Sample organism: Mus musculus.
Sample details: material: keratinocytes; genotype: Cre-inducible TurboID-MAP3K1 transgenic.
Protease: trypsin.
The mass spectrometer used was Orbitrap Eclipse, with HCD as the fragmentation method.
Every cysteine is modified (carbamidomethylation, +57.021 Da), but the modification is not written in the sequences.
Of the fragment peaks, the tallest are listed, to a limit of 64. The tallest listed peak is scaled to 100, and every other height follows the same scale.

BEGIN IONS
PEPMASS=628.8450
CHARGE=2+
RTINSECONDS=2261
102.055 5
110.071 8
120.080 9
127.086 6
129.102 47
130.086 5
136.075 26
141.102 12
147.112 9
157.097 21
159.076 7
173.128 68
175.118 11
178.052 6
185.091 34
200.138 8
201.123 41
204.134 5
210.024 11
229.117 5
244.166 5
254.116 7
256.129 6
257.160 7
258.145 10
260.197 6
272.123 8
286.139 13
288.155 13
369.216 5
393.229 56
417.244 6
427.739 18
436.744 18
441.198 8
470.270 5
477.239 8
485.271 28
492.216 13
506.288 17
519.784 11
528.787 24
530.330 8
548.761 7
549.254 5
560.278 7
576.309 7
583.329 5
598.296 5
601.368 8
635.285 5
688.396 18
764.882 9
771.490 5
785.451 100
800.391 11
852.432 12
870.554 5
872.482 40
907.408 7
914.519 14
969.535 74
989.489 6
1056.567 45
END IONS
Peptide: SISPSPSAILER
How sure: 99%
Mods: none
Share of listed intensity explained: 64%
Bonds covered: 9 of 11
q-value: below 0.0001
Neutral mass: 1255.675 Da
Order not shown by the fragments: S1-I2, L10-E11
Marked peaks: Imm-E at 102.06, SP-CO internal at 157.10, SA internal at 159.08, a2+ at 173.13, y1+ at 175.12, SP internal at 185.09, b2+ at 201.12, PSA internal at 256.13, SPS internal at 272.12, b3+ at 288.16, y7++ at 393.23, y3+ at 417.24, y8-H2O++ at 427.74, y8++ at 436.74, y9++ at 485.27, y10-H2O++ at 519.78, y10++ at 528.79, y4+ at 530.33, y5+ at 601.37, y6+ at 688.40, y7+ at 785.45, y8+ at 872.48, y9+ at 969.54, y10+ at 1056.57